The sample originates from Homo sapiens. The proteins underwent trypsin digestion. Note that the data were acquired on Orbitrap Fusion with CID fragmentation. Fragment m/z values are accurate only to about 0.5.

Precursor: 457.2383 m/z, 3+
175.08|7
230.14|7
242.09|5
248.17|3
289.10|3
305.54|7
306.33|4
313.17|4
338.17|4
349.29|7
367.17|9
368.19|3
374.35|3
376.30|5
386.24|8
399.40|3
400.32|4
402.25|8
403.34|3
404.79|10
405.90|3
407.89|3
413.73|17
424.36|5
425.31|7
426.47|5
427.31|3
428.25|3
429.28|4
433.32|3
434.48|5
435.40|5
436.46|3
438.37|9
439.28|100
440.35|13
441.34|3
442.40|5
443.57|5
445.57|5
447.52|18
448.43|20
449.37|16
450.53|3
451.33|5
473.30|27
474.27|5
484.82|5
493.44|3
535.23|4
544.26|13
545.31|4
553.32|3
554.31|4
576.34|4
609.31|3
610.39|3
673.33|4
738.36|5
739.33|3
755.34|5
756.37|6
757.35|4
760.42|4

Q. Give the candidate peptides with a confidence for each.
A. {"(+229.16)-HQDSEAAINR": "high"}

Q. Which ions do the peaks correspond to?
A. y(1) (175.08), y(2) (289.10), b(1) (367.17), b(1) isotope (368.19), y(3) (402.25), b(5)-H2O++ (404.79), b(5)++ (413.73), y(8)++ (438.37), y(4) (473.30), y(4) isotope (474.27), y(5) (544.26), y(5) isotope (545.31), y(6) (673.33), y(7) (760.42)

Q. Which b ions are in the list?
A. b1 and b5.

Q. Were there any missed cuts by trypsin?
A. None present.

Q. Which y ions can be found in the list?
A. y1, y2, y3, y4, y5, y6, y7 and y8.